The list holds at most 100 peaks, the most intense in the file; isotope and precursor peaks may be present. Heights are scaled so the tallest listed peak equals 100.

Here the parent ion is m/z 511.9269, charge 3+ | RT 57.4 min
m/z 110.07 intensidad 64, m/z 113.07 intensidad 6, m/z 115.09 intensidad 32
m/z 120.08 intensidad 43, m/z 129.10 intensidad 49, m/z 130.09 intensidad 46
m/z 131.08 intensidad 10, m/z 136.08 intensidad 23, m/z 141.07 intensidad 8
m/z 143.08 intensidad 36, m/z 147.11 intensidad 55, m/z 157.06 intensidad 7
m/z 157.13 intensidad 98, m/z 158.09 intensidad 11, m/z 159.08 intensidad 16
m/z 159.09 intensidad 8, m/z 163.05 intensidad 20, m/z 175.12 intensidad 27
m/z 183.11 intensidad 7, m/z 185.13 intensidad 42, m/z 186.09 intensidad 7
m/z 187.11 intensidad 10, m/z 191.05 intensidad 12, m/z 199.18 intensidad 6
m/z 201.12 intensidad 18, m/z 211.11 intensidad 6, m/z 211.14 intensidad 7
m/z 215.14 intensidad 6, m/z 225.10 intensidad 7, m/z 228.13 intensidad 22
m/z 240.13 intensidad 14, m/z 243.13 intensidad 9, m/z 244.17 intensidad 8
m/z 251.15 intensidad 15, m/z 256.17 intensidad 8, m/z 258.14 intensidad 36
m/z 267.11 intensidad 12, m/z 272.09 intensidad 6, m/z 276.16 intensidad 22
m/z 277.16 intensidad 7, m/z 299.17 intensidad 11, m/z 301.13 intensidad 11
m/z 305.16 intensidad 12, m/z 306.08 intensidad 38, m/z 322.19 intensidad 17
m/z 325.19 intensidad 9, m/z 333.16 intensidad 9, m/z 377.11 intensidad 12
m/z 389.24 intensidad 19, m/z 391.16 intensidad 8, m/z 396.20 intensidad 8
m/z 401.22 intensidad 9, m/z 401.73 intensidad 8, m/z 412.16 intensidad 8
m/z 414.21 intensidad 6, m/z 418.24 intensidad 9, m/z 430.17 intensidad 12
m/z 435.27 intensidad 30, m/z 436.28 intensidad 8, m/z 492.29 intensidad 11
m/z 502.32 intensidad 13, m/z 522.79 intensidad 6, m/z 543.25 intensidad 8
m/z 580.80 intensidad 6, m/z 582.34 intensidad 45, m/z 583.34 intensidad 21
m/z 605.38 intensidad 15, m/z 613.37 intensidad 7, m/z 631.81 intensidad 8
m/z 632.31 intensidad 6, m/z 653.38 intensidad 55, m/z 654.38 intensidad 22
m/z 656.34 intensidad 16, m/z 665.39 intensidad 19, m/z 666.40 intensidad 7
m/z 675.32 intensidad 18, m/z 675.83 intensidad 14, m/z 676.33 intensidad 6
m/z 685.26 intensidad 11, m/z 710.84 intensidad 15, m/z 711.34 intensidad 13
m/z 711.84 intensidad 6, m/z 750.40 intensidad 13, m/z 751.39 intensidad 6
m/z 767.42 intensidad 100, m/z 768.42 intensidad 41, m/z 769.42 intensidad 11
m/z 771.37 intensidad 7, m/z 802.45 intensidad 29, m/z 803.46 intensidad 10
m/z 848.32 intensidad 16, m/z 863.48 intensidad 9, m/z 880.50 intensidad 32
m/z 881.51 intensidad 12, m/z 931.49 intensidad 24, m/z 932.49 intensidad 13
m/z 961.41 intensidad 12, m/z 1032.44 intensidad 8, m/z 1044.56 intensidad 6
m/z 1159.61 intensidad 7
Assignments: 110.07 Imm-H, 129.10 y1-H2O, 130.09 y1-NH3, 136.08 Imm-Y, 147.11 y1, 157.13 a2, 185.13 b2, 244.17 a3, 258.14 y2-H2O, 276.16 y2, 306.08 internal SCD, 377.11 internal ASCD, 389.24 y3, 412.16 internal EHY-H2O, 414.21 internal HYL, 430.17 internal EHY, 502.32 y4, 522.79 y8++, 543.25 internal IEHY, 631.81 y10++, 632.31 y10++ isotope, 665.39 y5, 675.32 y11++, 675.83 y11++ isotope, 676.33 y11++ 2nd isotope, 710.84 y12++, 711.34 y12++ isotope, 802.45 y6, 931.49 y7, 932.49 y7 isotope, 1032.44 b9, 1044.56 y8, 1159.61 y9
Possible sequences: {"LASCDIEHYLLEK": "99%"}
Chemical formula: C68H108N16O22S
Calculated monoisotopic mass: 1532.7545 Da
Error: +2.9 ppm
Neutral mass: 1532.759 Da

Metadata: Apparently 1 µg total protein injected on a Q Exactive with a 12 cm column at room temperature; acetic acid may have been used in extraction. Proteins were cut into peptides with trypsin. Fragmentation: HCD.